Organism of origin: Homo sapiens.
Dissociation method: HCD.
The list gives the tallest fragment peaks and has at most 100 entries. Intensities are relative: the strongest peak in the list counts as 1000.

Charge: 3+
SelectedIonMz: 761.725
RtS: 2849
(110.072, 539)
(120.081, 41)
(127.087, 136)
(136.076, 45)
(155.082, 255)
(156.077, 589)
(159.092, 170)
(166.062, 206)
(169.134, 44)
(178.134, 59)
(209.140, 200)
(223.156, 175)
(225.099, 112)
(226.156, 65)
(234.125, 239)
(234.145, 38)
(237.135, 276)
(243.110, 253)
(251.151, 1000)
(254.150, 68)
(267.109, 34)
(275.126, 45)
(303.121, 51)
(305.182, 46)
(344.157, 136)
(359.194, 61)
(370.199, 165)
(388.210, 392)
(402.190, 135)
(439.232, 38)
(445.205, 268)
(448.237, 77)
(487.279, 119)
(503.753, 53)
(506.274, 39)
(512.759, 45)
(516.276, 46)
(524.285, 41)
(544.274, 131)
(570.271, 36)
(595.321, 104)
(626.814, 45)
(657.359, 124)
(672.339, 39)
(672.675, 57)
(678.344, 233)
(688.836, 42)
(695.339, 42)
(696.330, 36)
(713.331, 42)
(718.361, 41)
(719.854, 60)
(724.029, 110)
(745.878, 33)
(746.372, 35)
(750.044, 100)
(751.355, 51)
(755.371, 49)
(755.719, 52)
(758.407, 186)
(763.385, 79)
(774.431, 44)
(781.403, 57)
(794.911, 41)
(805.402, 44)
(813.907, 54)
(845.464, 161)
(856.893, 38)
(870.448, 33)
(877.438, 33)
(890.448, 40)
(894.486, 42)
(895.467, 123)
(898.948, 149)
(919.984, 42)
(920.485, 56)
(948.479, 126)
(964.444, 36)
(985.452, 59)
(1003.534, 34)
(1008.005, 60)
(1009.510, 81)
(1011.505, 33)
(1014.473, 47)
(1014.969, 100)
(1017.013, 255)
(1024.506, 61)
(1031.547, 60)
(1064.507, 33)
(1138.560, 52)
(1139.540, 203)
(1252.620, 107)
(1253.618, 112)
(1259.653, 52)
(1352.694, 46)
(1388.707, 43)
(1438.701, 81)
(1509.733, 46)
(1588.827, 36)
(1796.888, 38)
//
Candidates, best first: {"LHHVSSLAWLDEHTLVTTSH": 0.99}
Elemental formula: C102H155N29O31
Theoretical neutral mass: 2282.1444 Da
Explained intensity: 73%
From protein: WD repeat-containing protein 1 (WDR1, O75083)
Protein's organism: Homo sapiens
Neutral mass: 2282.153 Da
Ion assignments:
  110.072 imm. H
  156.077 y1
  159.092 imm. W
  209.140 internal-HV-28
  223.156 a2
  225.099 y2-18
  237.135 internal-HV
  243.110 y2
  251.151 b2
  267.109 internal-EH
  275.126 internal-HH
  344.157 y3
  359.194 internal-SSLA
  370.199 b3-18
  388.210 b3
  439.232 y8-18^2
  445.205 y4
  448.237 y8^2
  487.279 b4
  503.753 y9-18^2
  512.759 y9^2
  516.276 b9^2
  544.274 y5
  570.271 y10^2
  626.814 y11^2
  657.359 y6
  678.344 y18^3
  719.854 y12^2
  724.029 y19^3
  746.372 y13-18^2
  755.371 y13^2
  755.719 precursor-18^3
  758.407 y7
  763.385 b13^2
  774.431 b7
  813.907 b14^2
  845.464 b8
  870.448 b15^2
  895.467 y8
  898.948 y16^2
  919.984 b16^2
  920.485 b16^2+i
  948.479 y17^2
  1008.005 y18-18^2
  1017.013 y18^2
  1024.506 y9
  1031.547 b9
  1139.540 y10
  1252.620 y11
  1253.618 y11+i
  1259.653 b11
  1388.707 b12
  1438.701 y12
  1509.733 y13
  1796.888 y16